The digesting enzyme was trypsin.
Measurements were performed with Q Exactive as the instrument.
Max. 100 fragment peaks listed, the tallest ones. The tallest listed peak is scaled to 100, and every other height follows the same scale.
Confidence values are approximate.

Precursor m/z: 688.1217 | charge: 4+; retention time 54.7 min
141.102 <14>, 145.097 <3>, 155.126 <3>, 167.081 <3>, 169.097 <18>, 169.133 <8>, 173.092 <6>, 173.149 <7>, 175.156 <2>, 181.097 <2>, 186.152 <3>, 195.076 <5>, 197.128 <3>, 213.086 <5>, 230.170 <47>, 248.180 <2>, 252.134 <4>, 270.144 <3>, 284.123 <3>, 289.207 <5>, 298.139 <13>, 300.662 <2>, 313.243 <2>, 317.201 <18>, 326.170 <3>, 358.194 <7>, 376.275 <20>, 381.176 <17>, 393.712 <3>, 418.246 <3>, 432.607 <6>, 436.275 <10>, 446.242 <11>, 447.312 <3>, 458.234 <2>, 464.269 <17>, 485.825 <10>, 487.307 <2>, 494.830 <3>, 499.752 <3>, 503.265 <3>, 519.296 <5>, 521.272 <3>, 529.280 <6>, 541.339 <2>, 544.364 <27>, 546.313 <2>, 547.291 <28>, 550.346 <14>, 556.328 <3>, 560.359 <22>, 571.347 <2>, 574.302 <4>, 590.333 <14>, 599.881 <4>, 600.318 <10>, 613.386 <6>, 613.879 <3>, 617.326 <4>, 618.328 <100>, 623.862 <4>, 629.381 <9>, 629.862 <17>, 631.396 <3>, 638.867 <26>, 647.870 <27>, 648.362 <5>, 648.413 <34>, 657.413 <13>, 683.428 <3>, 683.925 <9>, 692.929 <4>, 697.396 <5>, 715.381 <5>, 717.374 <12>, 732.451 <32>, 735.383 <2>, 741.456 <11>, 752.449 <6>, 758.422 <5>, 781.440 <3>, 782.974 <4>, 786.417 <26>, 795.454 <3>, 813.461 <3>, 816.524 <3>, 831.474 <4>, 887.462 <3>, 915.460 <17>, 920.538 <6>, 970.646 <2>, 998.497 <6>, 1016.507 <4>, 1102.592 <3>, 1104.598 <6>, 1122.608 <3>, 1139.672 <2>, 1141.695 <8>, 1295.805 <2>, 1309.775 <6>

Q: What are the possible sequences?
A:
  [TMT6plex]-SETAPAETATPAPVEK[TMT6plex]S[Phospho]PAK[TMT6plex] - 99%

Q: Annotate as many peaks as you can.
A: 376.28 y1 | 447.31 y2 | 544.36 y3 | 697.40 y8++ | 781.44 y10++ | 317.20 b1 | 446.24 b2 | 547.29 b3 | 618.33 b4 | 715.38 b5 | 786.42 b6 | 915.46 b7 | 1016.51 b8 | 613.39 y4-H3PO4 | 970.65 y5-H3PO4 | 485.83 y5-H3PO4++ | 550.35 y6-H3PO4++ | 590.33 y6-H2O++ | 599.88 y7-H3PO4++ | 1295.81 y8-H3PO4 | 648.41 y8-H3PO4++ | 683.93 y9-H3PO4++ | 732.45 y10-H3PO4++ | 782.97 y11-H3PO4++ | 529.28 b3-H2O | 600.32 b4-H2O | 998.50 b8-H2O | 289.21 a1 | 418.25 a2 | 519.30 a3 | 758.42 a6 | 887.46 a7 | 141.10 internal-AP-CO | 145.10 internal-TA-CO | 169.10 internal-AP | 169.13 internal-PV-CO | 173.09 internal-TA | 197.13 internal-PV | 252.13 internal-TAP-H2O | 270.14 internal-TAP | 298.14 internal-PAE | 326.17 internal-PVE | 487.31 internal-EK[TMT6plex] | 683.43 internal-PVEK[TMT6plex] | 230.17 cleaved tag

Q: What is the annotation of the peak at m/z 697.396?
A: mz=697.396; ion=y8++; description=the last 8 residues (PVEKSPAK), charge 2+

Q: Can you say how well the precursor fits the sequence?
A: Taking 688.1212 as the calculated m/z, the error equals +0.8 ppm.

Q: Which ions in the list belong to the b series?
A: b1, b2, b3, b4, b5, b6, b7 and b8.